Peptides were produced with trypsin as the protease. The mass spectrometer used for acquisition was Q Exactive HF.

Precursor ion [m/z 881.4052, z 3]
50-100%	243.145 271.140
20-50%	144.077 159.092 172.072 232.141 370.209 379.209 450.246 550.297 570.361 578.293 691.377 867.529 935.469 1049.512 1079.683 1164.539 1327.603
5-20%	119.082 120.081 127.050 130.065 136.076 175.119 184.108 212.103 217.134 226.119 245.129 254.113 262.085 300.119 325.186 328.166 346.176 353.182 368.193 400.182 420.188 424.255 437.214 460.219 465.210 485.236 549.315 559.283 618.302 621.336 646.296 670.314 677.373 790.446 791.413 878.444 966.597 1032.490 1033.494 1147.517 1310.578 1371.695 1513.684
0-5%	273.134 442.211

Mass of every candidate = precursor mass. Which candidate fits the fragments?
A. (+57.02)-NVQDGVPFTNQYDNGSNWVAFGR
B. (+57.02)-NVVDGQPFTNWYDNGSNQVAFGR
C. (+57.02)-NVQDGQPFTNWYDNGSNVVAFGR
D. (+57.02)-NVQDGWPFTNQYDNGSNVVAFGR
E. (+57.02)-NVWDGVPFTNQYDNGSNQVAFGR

Answer: B

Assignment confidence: strong
Fragment assignments: 243.145: a2, 271.140: b2, 450.246: y4, 1164.539: y11, 232.141: y2, 159.092: immonium W, 1049.512: y10, 1327.603: y12, 144.077: a1, 379.209: y3, 935.469: y9, 172.072: b1, 370.209: b3, 549.315: y5, 136.076: immonium Y, 670.314: b6, 791.413: y7, 217.134: internal-PF-CO, 175.119: y1, 646.296: internal-PFTNW, 226.119: internal-QP, 878.444: y8, 254.113: b2-NH3, 460.219: internal-PFTN, 1147.517: y11-NH3, 346.176: internal-PFT, 120.081: immonium F, 328.166: internal-PFT-H2O, 245.129: internal-PF, 677.373: y6, 400.182: internal-VDGQ, 485.236: b4, 353.182: b3-NH3, 1513.684: y13, 1310.578: y12-NH3, 1032.490: y10-NH3